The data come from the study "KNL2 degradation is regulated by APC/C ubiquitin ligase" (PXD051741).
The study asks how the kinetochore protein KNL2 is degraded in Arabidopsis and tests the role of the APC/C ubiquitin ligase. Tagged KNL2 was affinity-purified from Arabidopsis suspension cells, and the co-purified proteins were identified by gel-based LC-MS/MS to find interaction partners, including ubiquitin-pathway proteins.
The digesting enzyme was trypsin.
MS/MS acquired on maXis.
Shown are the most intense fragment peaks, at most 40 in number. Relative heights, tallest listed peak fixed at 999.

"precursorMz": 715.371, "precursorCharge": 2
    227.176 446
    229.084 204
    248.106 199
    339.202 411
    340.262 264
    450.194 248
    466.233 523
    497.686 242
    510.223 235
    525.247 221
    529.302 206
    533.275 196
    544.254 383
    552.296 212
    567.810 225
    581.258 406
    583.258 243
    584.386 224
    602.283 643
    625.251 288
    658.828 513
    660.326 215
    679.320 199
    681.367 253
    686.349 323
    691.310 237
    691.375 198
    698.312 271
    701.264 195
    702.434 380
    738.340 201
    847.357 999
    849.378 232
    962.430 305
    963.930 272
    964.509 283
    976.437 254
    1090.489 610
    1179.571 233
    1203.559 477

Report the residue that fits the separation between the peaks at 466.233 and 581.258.
Gap of 115.025 observed, consistent with residue mass 115.027 for aspartate (D).

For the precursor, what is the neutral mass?
With 1.00728 as the proton mass, (m/z − 1.00728) × 2 = 1428.727 Da.

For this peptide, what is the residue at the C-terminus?
K (lysine).

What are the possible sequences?
IILDKHEDTMSK (confident)

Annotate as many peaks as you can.
b2 227.176; b3 340.262; y4 466.233; b9^2 533.275; y5 581.258; y10^2 602.283; y11^2 658.828; b6-H2O 702.434; y7 847.357; b8 964.509; y9 1090.489; b10-NH3 1179.571; y10 1203.559

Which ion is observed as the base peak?
The ion y7 gives the peak at m/z 847.357; it corresponds to the last 7 residues (HEDTMSK), charge 1+.